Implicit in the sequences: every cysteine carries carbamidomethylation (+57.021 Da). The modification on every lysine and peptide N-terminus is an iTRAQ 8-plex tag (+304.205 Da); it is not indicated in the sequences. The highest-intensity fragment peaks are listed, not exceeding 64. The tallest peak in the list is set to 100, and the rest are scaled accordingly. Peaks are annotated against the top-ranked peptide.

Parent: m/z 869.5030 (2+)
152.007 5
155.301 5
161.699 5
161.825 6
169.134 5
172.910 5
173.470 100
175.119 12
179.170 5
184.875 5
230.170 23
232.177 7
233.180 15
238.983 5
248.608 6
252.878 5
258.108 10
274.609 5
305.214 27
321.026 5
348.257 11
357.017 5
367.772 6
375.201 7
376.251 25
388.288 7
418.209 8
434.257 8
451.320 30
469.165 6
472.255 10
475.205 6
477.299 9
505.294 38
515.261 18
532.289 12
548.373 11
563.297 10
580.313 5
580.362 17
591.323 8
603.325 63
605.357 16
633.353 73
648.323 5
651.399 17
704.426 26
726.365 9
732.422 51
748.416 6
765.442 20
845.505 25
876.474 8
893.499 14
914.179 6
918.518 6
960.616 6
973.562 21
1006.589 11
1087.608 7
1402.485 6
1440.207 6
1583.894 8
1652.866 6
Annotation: 451.320 [y1 +K] | 580.362 [y2 +E] | 651.399 [y3 +A] | 765.442 [y4 +N] | 893.499 [y5 +Q] | 1006.589 [y6 +L] | 376.251 [b1 +A] | 505.294 [b2 +E] | 633.353 [b3 +Q] | 732.422 [b4 +V] | 845.505 [b5 +L] | 973.562 [b6 +Q] | 1087.608 [b7 +N] | 748.416 [y4-NH3] | 876.474 [y5-NH3] | 348.257 [a1] | 477.299 [a2] | 605.357 [a3] | 704.426 [a4] | 258.108 [EQ internal] | 305.214 [intact tag]
ID: AEQVLQNAEK
Match probability: 99%
Modified residues: only the fixed ones | Formula: C61[13C]14H128N20[15N]2O24 | Mass error: +1.9 ppm | Bond coverage: 9 of 9 | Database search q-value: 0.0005 | Organism: Saccharomyces cerevisiae

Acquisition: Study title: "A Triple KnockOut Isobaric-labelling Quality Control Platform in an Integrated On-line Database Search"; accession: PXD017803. The sample was obtained from Saccharomyces cerevisiae. The study presents a quality control platform for isobaric-tag (TMTpro) quantification built on a Triple Knock-Out yeast digest standard, in which knockout channels reveal ratio compression from ion interference. Labelled standard digests are acquired with different acquisition methods to compare interference and instrument performance. The proteins were cleaved with trypsin. The fragments were produced by HCD.